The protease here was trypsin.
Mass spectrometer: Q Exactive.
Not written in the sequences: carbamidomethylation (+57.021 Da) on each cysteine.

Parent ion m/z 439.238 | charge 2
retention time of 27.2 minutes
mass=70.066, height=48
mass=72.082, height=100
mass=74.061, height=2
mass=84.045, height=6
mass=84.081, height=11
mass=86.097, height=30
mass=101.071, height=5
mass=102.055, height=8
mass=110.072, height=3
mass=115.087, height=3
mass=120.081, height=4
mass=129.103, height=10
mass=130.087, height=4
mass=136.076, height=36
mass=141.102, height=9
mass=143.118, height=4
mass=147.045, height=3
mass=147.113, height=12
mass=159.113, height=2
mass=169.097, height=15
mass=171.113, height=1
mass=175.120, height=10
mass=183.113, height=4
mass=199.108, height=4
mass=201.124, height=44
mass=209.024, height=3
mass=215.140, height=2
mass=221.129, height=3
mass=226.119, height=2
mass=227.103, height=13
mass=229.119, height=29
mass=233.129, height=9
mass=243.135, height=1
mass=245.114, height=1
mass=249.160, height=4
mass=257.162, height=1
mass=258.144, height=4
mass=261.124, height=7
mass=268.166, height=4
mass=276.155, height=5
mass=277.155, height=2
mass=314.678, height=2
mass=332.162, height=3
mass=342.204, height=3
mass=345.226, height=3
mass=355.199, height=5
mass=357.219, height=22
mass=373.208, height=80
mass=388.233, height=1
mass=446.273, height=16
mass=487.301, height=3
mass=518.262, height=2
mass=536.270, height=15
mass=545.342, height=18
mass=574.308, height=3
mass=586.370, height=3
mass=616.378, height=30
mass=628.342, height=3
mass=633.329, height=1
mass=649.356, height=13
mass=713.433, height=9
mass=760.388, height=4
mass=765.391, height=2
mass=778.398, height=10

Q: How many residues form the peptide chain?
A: Its length is 7 residues.

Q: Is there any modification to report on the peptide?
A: No, none to report.

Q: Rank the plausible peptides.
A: VELYPEK
Assignment confidence: 99%
Alternative assignments: none close

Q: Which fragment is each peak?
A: [(70.066, "imm P"), (72.082, "imm V"), (84.045, "imm E-H2O"), (84.081, "imm K-NH3"), (86.097, "imm L/I"), (102.055, "imm E"), (129.103, "y(1)-H2O"), (130.087, "y(1)-NH3"), (136.076, "imm Y"), (147.113, "y(1)"), (199.108, "internal-PE-CO"), (201.124, "a(2)"), (215.140, "internal-EL-CO"), (227.103, "internal-PE"), (229.119, "b(2)"), (233.129, "internal-YP-CO"), (243.135, "internal-EL"), (249.160, "internal-LY-CO"), (258.144, "y(2)-H2O"), (261.124, "internal-YP"), (276.155, "y(2)"), (277.155, "internal-LY"), (342.204, "b(3)"), (355.199, "y(3)-H2O"), (373.208, "y(3)"), (518.262, "y(4)-H2O"), (536.270, "y(4)"), (649.356, "y(5)"), (760.388, "y(6)-H2O"), (778.398, "y(6)")]

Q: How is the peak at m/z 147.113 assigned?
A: m/z 147.113 is labelled y(1), which refers to the last residue (K), charge 1+.